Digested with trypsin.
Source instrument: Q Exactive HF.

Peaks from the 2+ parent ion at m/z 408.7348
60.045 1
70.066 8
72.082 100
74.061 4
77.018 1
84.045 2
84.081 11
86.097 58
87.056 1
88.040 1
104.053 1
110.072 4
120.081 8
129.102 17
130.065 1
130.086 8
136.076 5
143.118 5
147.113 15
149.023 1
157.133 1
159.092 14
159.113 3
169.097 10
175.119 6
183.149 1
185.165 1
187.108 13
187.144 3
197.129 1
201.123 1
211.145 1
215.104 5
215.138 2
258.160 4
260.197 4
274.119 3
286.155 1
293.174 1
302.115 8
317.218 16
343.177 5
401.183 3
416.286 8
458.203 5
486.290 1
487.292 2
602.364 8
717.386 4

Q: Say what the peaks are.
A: 72.08 [imm(V)] | 84.08 [imm(K-NH3)] | 86.10 [imm(L/I)] | 88.04 [imm(D)] | 129.10 [y1-H2O] | 130.09 [y1-NH3] | 147.11 [y1] | 159.09 [imm(W)] | 187.11 [a2] | 215.10 [b2] | 258.16 [internal WV-CO] | 260.20 [y2] | 274.12 [internal DW-CO] | 286.16 [internal WV] | 293.17 [y5-NH3(2+)] | 302.12 [internal DW] | 317.22 [y3] | 343.18 [internal WVG] | 401.18 [b3] | 416.29 [y4] | 458.20 [internal DWVG] | 602.36 [y5] | 717.39 [y6]

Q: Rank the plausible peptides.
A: VDWVGLK (very high)

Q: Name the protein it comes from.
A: NAD(P)-binding domain-containing protein (LOC100804322, I1JMB3), residues 199 to 205.

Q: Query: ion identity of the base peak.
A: What appears at m/z 72.082 is imm(V), namely the immonium ion of valine.

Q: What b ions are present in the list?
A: b2 and b3.